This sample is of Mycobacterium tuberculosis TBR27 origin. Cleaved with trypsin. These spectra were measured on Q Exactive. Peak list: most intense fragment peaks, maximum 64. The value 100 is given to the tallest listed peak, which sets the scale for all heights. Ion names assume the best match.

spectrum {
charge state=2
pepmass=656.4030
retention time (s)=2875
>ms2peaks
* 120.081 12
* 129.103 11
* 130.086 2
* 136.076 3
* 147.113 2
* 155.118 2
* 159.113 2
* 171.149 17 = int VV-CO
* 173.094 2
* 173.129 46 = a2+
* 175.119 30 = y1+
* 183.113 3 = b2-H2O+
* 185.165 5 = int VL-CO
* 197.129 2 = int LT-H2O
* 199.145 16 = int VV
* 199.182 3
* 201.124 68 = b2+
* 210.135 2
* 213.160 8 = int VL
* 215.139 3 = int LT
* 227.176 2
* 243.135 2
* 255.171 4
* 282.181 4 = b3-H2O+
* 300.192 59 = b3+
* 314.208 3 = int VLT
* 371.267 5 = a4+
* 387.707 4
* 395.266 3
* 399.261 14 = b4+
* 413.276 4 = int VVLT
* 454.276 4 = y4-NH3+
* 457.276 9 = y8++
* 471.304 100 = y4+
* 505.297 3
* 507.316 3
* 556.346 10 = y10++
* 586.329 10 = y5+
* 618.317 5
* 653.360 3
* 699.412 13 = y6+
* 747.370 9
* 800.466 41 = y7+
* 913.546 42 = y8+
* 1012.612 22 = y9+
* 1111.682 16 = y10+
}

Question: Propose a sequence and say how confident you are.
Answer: TVVVLTIDPAKR (prob. 0.99)

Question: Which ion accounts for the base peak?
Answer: Ion: y4+. m/z: 471.304. Corresponds to the last 4 residues (PAKR), charge 1+.

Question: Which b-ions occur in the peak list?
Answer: b2, b3 and b4.

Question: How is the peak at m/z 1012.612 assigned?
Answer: Ion: y9+. m/z: 1012.612. Corresponds to the last 9 residues (VLTIDPAKR), charge 1+.

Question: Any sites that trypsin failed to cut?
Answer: 1, after K11.